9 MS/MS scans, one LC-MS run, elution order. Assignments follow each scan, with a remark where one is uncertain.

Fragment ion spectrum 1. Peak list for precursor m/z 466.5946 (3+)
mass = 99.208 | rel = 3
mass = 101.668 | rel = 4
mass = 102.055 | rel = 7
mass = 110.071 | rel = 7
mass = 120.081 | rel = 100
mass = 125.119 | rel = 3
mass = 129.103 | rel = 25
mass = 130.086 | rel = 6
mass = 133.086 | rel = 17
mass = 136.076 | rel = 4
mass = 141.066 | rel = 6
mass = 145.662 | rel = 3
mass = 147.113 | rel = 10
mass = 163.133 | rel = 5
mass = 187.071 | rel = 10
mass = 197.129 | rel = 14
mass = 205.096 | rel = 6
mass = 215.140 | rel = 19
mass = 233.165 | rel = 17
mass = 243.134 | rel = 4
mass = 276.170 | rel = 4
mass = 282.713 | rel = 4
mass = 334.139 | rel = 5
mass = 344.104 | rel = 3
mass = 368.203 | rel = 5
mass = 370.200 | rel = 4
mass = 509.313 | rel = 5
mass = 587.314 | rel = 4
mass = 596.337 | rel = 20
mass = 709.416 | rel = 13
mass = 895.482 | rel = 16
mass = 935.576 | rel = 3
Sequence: ELLFGELSSFKK
Match confidence: confident
Modified residues: none; Molecular formula: C66H104N14O19; Share of listed intensity explained: 70%; Bonds covered: 6 of 11; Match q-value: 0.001; Taxon: Helicobacter pylori; Neutral mass: 1396.762 Da; Order not fixed by the main ion series: E1-L2, L3-F4, G5-E6, S9-K11
Interpreted peaks: 147.11 is y1, 509.31 is y4, 596.34 is y5, 709.42 is y6, 895.48 is y8, 243.13 is b2, 129.10 is y1-H2O, 130.09 is y1-NH3, 102.06 is a1, 215.14 is a2, 187.07 is int. GE, 205.10 is int. FG, 276.17 is int. FK, 334.14 is int. FGE, 120.08 is F immonium

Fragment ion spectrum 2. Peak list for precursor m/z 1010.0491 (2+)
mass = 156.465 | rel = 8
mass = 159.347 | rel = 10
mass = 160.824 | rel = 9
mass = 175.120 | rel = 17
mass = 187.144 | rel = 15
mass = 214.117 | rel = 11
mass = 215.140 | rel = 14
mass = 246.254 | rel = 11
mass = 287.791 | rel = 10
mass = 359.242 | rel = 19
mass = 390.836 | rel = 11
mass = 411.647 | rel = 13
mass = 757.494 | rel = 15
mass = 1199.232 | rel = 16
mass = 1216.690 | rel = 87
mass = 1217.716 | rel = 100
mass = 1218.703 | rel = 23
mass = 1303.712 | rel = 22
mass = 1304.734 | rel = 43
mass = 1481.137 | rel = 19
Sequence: TLAGGTTNSPAYQATLLALR
Match confidence: probable
Modified residues: none; Molecular formula: C88H147N25O29; Share of listed intensity explained: 17%; Bonds covered: 4 of 19; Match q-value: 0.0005; Neutral mass: 2018.084 Da; Order not fixed by the main ion series: T1-L2, A3-Q13, A14-L17, A18-L19
Interpreted peaks: 175.12 is y1, 359.24 is y3, 757.49 is y7, 215.14 is b2, 187.14 is a2

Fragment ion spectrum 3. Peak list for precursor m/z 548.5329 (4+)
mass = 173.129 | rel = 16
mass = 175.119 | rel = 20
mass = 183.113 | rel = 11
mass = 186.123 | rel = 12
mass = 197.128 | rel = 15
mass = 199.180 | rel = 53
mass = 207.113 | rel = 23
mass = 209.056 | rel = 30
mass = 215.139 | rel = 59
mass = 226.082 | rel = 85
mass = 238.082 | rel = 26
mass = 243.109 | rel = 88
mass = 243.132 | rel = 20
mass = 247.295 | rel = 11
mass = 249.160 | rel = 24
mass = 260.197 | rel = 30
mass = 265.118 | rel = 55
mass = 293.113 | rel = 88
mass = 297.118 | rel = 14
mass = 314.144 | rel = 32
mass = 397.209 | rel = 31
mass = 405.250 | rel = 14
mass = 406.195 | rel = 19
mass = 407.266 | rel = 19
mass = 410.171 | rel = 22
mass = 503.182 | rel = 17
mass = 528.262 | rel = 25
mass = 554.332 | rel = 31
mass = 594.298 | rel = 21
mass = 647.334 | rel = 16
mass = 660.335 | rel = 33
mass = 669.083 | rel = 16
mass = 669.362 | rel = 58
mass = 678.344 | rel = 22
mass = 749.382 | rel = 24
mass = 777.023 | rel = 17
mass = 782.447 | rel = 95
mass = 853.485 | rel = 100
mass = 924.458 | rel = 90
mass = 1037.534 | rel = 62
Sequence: KYLEGSAYEIIYNHLSYK
Match confidence: probable
Modified residues: none; Molecular formula: C103H151N23O30; Share of listed intensity explained: 22%; Bonds covered: 6 of 17; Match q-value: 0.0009; Neutral mass: 2190.102 Da; Order not fixed by the main ion series: K1-L3, E4-S6, Y8-I10, Y12-L15, S16-K18
Interpreted peaks: 397.21 is y3, 924.46 is y7, 1037.53 is y8, 405.25 is b3, 678.34 is b6, 749.38 is b7, 660.34 is b6-H2O, 406.20 is int. YLE, 528.26 is int. IYNH

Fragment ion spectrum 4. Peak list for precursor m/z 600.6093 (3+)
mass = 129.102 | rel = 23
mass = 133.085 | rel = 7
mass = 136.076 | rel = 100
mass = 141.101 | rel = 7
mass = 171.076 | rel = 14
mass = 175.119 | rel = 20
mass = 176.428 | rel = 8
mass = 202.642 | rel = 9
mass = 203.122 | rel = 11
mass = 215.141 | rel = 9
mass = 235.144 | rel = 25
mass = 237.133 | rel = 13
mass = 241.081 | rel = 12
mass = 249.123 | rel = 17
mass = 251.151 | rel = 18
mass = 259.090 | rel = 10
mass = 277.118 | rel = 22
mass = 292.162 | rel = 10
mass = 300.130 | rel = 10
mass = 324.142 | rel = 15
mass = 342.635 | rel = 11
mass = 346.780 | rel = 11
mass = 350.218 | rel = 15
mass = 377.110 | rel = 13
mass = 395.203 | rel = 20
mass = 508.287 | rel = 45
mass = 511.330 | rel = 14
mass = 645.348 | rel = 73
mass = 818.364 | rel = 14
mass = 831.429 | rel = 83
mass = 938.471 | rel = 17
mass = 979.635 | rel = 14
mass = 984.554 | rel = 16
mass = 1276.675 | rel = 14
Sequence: [-17.0265]-QSFEEEVHWHIYGR
Match confidence: probable
Modified residues: cyclisation to pyroglutamate on the N-terminus; Molecular formula: C83H110N22O24; Share of listed intensity explained: 64%; Bonds covered: 5 of 13; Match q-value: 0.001; Neutral mass: 1798.806 Da; Order not fixed by the main ion series: Q1-H8, Y12-G13
Interpreted peaks: 175.12 is y1, 395.20 is y3, 508.29 is y4, 645.35 is y5, 831.43 is y6, 171.08 is a2, 237.13 is int. VH, 241.08 is int. EE-H2O, 249.12 is int. FE-CO, 251.15 is int. HI, 259.09 is int. EE, 277.12 is int. FE, 324.14 is int. HW, 136.08 is Y immonium

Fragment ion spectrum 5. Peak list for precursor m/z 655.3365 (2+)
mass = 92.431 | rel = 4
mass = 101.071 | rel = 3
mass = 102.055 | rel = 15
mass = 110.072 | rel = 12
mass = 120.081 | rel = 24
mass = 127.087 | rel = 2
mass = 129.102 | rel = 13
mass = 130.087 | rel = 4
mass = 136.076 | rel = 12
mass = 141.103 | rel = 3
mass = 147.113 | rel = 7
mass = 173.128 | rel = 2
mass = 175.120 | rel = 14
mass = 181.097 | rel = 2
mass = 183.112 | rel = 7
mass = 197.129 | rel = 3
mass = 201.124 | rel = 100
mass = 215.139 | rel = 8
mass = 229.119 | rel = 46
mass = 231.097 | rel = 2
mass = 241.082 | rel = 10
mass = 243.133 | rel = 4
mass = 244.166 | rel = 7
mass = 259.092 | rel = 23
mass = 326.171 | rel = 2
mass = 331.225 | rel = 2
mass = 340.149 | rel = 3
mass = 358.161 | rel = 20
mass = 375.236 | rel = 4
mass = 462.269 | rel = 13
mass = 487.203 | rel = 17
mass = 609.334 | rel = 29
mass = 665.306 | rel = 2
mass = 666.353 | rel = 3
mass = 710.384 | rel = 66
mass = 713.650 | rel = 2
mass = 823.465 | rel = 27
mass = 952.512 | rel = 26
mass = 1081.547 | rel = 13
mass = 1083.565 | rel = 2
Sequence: DLEEITFSSLR
Match confidence: confident
Modified residues: none; Molecular formula: C57H92N14O21; Share of listed intensity explained: 84%; Bonds covered: 8 of 10; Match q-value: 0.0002; Taxon: Helicobacter pylori; Neutral mass: 1308.658 Da; Order not fixed by the main ion series: D1-L2, S9-L10
Interpreted peaks: 175.12 is y1, 375.24 is y3, 462.27 is y4, 609.33 is y5, 710.38 is y6, 823.47 is y7, 952.51 is y8, 1081.55 is y9, 229.12 is b2, 358.16 is b3, 487.20 is b4, 340.15 is b3-H2O, 201.12 is a2, 197.13 is int. IT-H2O, 215.14 is int. IT, 231.10 is int. EE-CO, 241.08 is int. EE-H2O, 243.13 is int. LE, 259.09 is int. EE, 102.06 is E immonium, 120.08 is F immonium

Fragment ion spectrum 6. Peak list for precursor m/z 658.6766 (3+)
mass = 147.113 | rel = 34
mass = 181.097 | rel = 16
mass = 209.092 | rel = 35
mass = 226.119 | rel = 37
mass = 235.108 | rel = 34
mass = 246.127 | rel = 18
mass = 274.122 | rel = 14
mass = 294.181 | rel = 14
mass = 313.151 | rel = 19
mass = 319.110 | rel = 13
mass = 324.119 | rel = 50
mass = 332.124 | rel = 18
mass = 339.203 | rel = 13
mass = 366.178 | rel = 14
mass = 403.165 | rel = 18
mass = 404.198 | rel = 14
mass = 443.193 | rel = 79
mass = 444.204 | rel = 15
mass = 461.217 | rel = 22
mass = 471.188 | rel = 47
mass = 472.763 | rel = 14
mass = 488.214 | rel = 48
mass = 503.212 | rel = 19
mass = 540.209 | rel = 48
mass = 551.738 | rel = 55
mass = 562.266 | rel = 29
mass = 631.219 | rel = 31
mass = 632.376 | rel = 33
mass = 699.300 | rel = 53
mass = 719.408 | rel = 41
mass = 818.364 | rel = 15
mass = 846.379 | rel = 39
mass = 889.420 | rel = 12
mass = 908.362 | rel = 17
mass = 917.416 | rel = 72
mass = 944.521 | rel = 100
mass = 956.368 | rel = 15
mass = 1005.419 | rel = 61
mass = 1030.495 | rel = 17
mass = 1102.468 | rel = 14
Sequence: VHEGEFFALPQSPQLFK
Match confidence: confident
Modified residues: none; Molecular formula: C94H136N22O25; Share of listed intensity explained: 34%; Bonds covered: 8 of 16; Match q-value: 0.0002; Taxon: Helicobacter pylori; Neutral mass: 1973.008 Da; Order not fixed by the main ion series: V1-E3, G4-F7, P10-Q11, P13-L15
Interpreted peaks: 147.11 is y1, 294.18 is y2, 632.38 is y5, 719.41 is y6, 944.52 is y8, 472.76 is y8^2, 366.18 is b3, 846.38 is b7, 917.42 is b8, 1030.50 is b9, 889.42 is a8, 313.15 is int. PQS, 339.20 is int. LPQ

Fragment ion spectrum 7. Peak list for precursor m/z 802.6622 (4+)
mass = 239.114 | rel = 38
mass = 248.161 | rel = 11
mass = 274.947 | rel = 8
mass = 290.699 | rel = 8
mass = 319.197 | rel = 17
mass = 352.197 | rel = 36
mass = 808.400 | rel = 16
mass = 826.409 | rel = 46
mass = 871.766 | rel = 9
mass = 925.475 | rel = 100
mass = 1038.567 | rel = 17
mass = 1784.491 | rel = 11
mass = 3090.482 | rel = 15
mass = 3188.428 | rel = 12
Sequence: THLPETFVIAGNVGTPEAVRELENAGADATK
Match confidence: possible
Neutral mass: 3206.620 Da
Interpreted peaks: 248.16 is y2, 319.20 is y3, 239.11 is b2, 352.20 is b3, 826.41 is b7, 925.48 is b8, 1038.57 is b9, 808.40 is b7-H2O

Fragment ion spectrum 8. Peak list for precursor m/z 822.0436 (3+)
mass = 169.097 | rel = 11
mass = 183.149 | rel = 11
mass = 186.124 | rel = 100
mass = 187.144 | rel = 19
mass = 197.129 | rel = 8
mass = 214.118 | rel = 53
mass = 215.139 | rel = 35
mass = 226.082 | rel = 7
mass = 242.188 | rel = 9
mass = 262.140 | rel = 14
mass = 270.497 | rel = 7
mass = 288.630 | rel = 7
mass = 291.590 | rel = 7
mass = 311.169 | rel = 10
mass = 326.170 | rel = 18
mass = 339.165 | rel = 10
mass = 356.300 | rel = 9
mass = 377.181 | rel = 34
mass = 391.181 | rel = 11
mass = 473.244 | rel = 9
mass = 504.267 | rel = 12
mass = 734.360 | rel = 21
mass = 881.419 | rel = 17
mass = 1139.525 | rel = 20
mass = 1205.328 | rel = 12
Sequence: NVYFPLDAYNEEQFETLEDK
Match confidence: probable
Modified residues: none; Molecular formula: C112H158N24O39; Share of listed intensity explained: 70%; Bonds covered: 6 of 19; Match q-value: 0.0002; Neutral mass: 2463.109 Da; Order not fixed by the main ion series: N1-V2, F4-Q13, F14-T16, D19-K20
Interpreted peaks: 262.14 is y2, 391.18 is y3, 504.27 is y4, 881.42 is y7, 214.12 is b2, 377.18 is b3, 186.12 is a2, 187.14 is int. TL-CO, 197.13 is int. TL-H2O, 215.14 is int. TL, 326.17 is int. PLD, 473.24 is int. FPLD

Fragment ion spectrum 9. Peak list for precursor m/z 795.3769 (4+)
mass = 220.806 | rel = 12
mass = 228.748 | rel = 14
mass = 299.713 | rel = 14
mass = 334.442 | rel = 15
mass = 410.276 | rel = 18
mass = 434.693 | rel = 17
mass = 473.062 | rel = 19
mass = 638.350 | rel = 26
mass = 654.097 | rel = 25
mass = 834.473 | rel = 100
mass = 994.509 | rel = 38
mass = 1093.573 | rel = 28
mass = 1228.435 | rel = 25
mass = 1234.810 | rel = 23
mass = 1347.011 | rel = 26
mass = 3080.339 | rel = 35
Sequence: GIISFVGSVPC[+57.0215]YDC[+57.0215]GEC[+57.0215]IAVC[+57.0215]PVGALSYK
Match confidence: possible
Neutral mass: 3177.478 Da
Interpreted peaks: 638.35 is y6, 834.47 is y8, 994.51 is y9, 1093.57 is y10

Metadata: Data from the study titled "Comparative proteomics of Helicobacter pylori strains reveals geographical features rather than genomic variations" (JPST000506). The sample: organism: Helicobacter pylori. Protease for the digest: trypsin.